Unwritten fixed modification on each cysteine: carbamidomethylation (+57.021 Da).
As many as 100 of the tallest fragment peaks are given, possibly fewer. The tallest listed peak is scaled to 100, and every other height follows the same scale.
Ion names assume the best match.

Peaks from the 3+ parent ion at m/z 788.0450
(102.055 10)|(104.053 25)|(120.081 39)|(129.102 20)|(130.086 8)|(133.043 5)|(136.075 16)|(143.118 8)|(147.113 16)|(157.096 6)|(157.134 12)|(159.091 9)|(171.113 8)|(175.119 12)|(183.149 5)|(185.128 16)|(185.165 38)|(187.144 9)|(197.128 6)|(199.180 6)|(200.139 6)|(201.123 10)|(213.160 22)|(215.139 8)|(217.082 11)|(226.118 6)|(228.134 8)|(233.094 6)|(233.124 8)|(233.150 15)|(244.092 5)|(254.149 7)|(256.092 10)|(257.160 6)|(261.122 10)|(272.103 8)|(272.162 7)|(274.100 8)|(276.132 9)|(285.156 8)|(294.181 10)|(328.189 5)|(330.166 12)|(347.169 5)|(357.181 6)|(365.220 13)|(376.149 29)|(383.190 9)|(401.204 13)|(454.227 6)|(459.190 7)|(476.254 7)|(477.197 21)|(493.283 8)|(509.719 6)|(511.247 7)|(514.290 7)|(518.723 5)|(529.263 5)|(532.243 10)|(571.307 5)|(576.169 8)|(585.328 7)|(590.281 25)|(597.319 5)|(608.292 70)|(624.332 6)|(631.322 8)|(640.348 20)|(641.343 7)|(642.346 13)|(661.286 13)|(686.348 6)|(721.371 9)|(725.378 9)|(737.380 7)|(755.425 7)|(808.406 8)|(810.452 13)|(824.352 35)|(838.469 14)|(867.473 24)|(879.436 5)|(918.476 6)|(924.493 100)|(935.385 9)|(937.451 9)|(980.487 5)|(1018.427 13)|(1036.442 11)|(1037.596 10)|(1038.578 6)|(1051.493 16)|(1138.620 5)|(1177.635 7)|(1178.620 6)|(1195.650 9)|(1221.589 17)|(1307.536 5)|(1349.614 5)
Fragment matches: 104.05 -> immonium M, 120.08 -> immonium F, 129.10 -> y1-18, 130.09 -> y1-17, 133.04 -> immonium C(cam), 147.11 -> y1, 185.17 -> a2, 213.16 -> b2, 228.13 -> internal IGG, 254.15 -> internal GTI-18, 272.16 -> internal GTI, 276.13 -> internal GAF, 285.16 -> internal IGGG, 294.18 -> y2, 328.19 -> b3, 347.17 -> internal FQA, 365.22 -> y3, 476.25 -> y4-17, 493.28 -> y4, 640.35 -> y5, 810.45 -> y7, 867.47 -> y8, 924.49 -> y9, 935.39 -> b9, 1018.43 -> b10-18, 1036.44 -> b10, 1037.60 -> y10, 1138.62 -> y11, 1177.64 -> y12-18, 1178.62 -> y12-17, 1195.65 -> y12, 1307.54 -> b13-18
Suggested sequence: IVDDCGGAFTMGTIGGGIFQAFK
Confidence in the match: almost certain, 99%
Elemental formula: C105H160N26O32S2
Precursor mass error: -0.1 ppm
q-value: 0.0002
Protein match: Mitochondrial import inner membrane translocase subunit Tim17-A (Timm17a, Q9Z0V8)
Protein positions: 13-35
Stretches of unproven order: I1-V2, D4-F9, G17-I18

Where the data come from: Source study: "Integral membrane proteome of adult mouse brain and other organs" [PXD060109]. Organism: Mus musculus. Sample conditions: genotype: wild type; material: heart; extract: integral membrane fraction (carbonate-extracted); time: adult. Proteolytic enzyme: trypsin.